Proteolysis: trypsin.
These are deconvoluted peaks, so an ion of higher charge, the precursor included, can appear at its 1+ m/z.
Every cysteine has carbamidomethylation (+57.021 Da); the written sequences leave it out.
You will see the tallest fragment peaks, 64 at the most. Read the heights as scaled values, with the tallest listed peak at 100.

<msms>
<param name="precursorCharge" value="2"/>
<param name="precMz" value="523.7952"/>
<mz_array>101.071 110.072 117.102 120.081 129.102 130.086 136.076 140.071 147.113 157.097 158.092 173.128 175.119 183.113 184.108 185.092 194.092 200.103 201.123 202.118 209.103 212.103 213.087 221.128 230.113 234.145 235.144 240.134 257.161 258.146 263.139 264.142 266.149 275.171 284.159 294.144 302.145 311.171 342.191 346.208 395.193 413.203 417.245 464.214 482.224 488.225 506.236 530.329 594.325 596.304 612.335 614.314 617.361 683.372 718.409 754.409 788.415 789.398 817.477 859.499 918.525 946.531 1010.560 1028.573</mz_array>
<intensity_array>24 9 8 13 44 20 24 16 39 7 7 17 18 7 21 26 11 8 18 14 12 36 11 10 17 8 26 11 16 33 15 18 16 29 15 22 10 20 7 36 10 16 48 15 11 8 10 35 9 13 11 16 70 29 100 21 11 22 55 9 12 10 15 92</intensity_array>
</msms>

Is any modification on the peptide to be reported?
Nope.

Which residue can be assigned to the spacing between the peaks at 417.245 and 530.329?
The gap comes to 113.084. The residue that fits is leucine or isoleucine (L/I), residue mass 113.084.

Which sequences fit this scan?
QTVTSLAAQK (near certain)

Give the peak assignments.
718.409 = y7; 617.361 = y6; 817.477 = y8; 417.245 = y4; 129.102 = y1-H2O; 147.113 = y1; 346.208 = y3; 212.103 = b2-H2O; 530.329 = y5; 258.146 = y2-NH3; 275.171 = y2; 683.372 = b7-H2O; 101.071 = a1; 754.409 = b8-H2O; 130.086 = y1-NH3; 311.171 = b3-H2O; 201.123 = internal TV; 173.128 = internal TV-CO; 230.113 = b2; 413.203 = b4-NH3; 257.161 = y2-H2O; 202.118 = a2; 918.525 = y9; 612.335 = b6-H2O; 213.087 = b2-NH3; 200.103 = internal AQ; 183.113 = internal TV-H2O

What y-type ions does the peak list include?
y1, y2, y3, y4, y5, y6, y7, y8 and y9.

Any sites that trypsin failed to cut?
It has none.

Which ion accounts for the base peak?
m/z: 718.409 | Ion: y7 | Description: the last 7 residues (TSLAAQK), charge 1+

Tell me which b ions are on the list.
b2.